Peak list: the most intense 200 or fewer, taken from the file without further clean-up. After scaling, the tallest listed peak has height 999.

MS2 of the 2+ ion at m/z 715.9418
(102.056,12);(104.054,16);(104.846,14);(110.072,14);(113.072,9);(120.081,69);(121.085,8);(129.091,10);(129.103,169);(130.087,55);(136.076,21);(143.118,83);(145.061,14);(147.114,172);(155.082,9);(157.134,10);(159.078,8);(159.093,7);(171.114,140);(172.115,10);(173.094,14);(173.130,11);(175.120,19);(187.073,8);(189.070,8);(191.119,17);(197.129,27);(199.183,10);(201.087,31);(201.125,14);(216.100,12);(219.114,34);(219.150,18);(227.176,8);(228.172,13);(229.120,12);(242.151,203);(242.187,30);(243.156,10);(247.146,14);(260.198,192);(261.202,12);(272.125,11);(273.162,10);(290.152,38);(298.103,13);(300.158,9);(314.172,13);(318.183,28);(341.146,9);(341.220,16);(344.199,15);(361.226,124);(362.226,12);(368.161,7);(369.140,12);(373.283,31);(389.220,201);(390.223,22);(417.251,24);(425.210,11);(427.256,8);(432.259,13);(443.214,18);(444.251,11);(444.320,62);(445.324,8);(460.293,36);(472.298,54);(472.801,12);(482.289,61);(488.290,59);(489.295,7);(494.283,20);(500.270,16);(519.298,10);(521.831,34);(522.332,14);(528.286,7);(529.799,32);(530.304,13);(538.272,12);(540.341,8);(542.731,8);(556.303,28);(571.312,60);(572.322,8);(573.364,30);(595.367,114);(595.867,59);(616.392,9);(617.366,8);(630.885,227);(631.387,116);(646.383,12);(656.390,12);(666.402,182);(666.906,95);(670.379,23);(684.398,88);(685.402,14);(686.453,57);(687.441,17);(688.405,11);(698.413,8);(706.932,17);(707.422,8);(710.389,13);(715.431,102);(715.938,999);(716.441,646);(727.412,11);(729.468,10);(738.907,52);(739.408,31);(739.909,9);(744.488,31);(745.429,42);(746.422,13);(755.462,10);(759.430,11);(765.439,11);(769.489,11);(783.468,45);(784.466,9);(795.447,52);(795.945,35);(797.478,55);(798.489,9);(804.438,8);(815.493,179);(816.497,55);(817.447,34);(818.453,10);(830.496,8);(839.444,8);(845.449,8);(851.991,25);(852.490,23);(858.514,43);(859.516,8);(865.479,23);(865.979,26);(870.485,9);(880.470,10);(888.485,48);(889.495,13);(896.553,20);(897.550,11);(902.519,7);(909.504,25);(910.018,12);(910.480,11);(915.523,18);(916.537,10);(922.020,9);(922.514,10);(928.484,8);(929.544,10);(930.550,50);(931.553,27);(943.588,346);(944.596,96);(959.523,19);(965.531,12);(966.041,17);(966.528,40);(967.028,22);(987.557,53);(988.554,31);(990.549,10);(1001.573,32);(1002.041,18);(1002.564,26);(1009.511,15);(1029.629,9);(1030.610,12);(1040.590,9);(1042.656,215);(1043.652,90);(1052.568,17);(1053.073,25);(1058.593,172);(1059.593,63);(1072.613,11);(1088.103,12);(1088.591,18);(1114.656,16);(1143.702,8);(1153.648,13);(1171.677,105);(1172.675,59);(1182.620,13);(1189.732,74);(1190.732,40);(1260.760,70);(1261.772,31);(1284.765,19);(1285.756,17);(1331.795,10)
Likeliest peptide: VAAFVKELEAILK (high)
Molecular formula: C68H115N15O18 | Monoisotopic mass: 1429.8545 Da | Precursor mass error: +10.2 ppm | Explained intensity: 75% | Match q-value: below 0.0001 | Protein: Glutamate-1-semialdehyde 2,1-aminomutase (hemL, Q725I1) | Protein positions: 328-340 | Taxon: Nitratidesulfovibrio vulgaris | Order not shown by the fragments: none
What each peak is: immonium E 102.06; immonium F 120.08; immonium F isotope 121.09; y1-H2O+ 129.10; y1-NH3+ 130.09; a2+ 143.12; y1+ 147.11; b2+ 171.11; b2+ isotope 172.12; int. EA-CO 173.09; int. AF-CO 191.12; int. IL-CO 199.18; int. EA 201.09; int. AF 219.11; int. FV-CO 219.15; int. IL 227.18; int. VK 228.17; b3+ 242.15; y2-H2O+ 242.19; b3+ isotope 243.16; int. FV 247.15; y2+ 260.20; y2+ isotope 261.20; int. AAF 290.15; int. LEA 314.17; int. AFV 318.18; a4+ 361.23; a4+ isotope 362.23; y3+ 373.28; b4+ 389.22; b4+ isotope 390.22; int. LEAI 427.26; int. ELEA 443.21; y4+ 444.32; y4+ isotope 445.32; a5+ 460.29; y8++ 472.30; y8++ isotope 472.80; b5+ 488.29; b5+ isotope 489.30; b9++ 494.28; y9++ 521.83; y9++ isotope 522.33; b10++ 529.80; b10++ isotope 530.30; y5+ 573.36; y10++ 595.37; y10++ isotope 595.87; y11++ 630.89; y11++ isotope 631.39; y12++ 666.40; y12++ isotope 666.91; y6+ 686.45; p-H2O++ 706.93; p-NH3++ 707.42; p++ 715.94; p++ isotope 716.44; b7-H2O+ 727.41; b7+ 745.43; y7-H2O+ 797.48; y7+ 815.49; y7+ isotope 816.50; b8+ 858.51; b8+ isotope 859.52; y8+ 943.59; y8+ isotope 944.60; b9+ 987.56; b9+ isotope 988.55; b10-H2O+ 1040.59; y9+ 1042.66; y9+ isotope 1043.65; b10+ 1058.59; b10+ isotope 1059.59; b11+ 1171.68; b11+ isotope 1172.68; y10+ 1189.73; y10+ isotope 1190.73; y11+ 1260.76; y11+ isotope 1261.77; b12+ 1284.77; y12+ 1331.80

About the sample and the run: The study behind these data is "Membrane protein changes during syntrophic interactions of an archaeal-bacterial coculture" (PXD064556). Species in the dataset: Nitratidesulfovibrio vulgaris str. Hildenborough and Methanococcus maripaludis S2. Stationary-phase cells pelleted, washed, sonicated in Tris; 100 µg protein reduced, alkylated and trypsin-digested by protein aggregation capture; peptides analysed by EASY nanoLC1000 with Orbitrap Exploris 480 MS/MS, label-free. Sample details: material: whole cells; medium: CCMA medium, anaerobic, 37 °C; time: stationary phase. Cleaved with trypsin. Peptides were fragmented with HCD and the spectra were recorded on Orbitrap Exploris 480.